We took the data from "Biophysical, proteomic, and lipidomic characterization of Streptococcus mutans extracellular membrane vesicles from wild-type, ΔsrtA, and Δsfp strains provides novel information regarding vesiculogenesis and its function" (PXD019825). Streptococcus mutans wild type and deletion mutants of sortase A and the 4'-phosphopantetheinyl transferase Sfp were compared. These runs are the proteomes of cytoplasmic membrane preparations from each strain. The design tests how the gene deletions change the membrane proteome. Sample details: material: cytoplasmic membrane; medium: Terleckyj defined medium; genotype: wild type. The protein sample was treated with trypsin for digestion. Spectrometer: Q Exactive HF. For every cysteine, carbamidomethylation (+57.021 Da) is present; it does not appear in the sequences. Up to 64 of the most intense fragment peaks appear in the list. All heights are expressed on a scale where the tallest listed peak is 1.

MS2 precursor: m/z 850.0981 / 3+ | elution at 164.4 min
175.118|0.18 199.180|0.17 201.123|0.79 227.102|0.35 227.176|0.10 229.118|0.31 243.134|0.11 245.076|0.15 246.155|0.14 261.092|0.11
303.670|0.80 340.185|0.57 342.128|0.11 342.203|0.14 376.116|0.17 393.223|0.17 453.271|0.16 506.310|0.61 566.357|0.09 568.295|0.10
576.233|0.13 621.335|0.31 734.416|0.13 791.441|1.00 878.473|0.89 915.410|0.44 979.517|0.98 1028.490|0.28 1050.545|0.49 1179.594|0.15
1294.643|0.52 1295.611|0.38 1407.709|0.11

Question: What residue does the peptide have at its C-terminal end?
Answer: R = arginine.

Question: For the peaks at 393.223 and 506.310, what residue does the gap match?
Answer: They sit 113.087 apart, and that matches leucine or isoleucine (L/I) (residue mass 113.084).

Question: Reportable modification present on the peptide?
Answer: The answer is no.

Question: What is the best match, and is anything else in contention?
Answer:
1. SLMEDPEIIILDEATSGLDLFAR, probability 0.99

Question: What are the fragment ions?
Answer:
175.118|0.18 [y1] 199.180|0.17 [int II-CO] 201.123|0.79 [b2] 227.102|0.35 [int PE] 227.176|0.10 [int II] 229.118|0.31 [int LD] 243.134|0.11 [int EI] 245.076|0.15 [int ED] 246.155|0.14 [y2] 261.092|0.11 [int ME]
303.670|0.80 [none] 340.185|0.57 [int PEI] 342.128|0.11 [int EDP] 342.203|0.14 [int ILD] 376.116|0.17 [int MED] 393.223|0.17 [y3] 453.271|0.16 [int PEII] 506.310|0.61 [y4] 566.357|0.09 [int PEIII] 568.295|0.10 [none]
576.233|0.13 [b5] 621.335|0.31 [y5] 734.416|0.13 [y6] 791.441|1.00 [y7] 878.473|0.89 [y8] 915.410|0.44 [b8] 979.517|0.98 [y9] 1028.490|0.28 [b9] 1050.545|0.49 [y10] 1179.594|0.15 [y11]
1294.643|0.52 [none] 1295.611|0.38 [none] 1407.709|0.11 [y13]